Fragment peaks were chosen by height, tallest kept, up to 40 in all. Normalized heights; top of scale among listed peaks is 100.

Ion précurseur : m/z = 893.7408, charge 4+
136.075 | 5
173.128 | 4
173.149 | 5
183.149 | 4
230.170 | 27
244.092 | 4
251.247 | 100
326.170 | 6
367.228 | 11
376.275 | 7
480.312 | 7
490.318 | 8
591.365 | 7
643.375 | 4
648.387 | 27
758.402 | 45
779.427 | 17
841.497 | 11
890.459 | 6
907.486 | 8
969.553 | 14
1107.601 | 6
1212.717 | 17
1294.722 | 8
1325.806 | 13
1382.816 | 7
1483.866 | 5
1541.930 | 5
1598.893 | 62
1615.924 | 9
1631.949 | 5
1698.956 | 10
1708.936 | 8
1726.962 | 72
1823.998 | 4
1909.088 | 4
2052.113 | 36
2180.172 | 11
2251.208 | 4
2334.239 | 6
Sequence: [+229.1629]-HLYDPK[+229.1629]LGTDQPLDQATISLQMGTNK[+229.1629]
Match probability: 99%
Mods: a TMT 6/10/11-plex tag on the N-terminus, a TMT 6/10/11-plex tag on K6 and a TMT 6/10/11-plex tag on K26
Calculated monoisotopic mass: 3570.9325 Da
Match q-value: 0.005
Precursor neutral mass: 3570.934 Da
Order taken from the database: P5-K6, L13-D14, T17-I18, S19-L20
Fragment matches: 1726.962 b11; 1598.893 b10; 758.402 b4; 2052.113 b14; 648.387 y4; 230.170 whole tag; 1212.717 b6; 779.427 y5; 1325.806 b7; 2180.172 b15; 841.497 internal PK[+229.1629]LGTD; 367.228 b1; 1698.956 a11; 907.486 y6; 490.318 y2; 1708.936 b11-H2O; 376.275 y1; 1382.816 b8; 591.365 y3; 480.312 b2; 2334.239 b17-H2O; 1107.601 y8; 326.170 internal PLD; 890.459 y6-NH3; 136.075 Imm-Y; 1483.866 b9; 643.375 b3; 1823.998 b12; 2251.208 b16; 244.092 internal DQ

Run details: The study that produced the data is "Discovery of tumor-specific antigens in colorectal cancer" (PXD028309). Derived from Homo sapiens. Experimental condition: material: colon tissue (tumor and matched normal adjacent tissue); clinical group: colorectal cancer patient; extract: MHC class I immunoprecipitation (W6/32); tmt channels: normal adjacent tissue (126) and tumor (127N). Cleaved with trypsin. MS used: Orbitrap Exploris 480.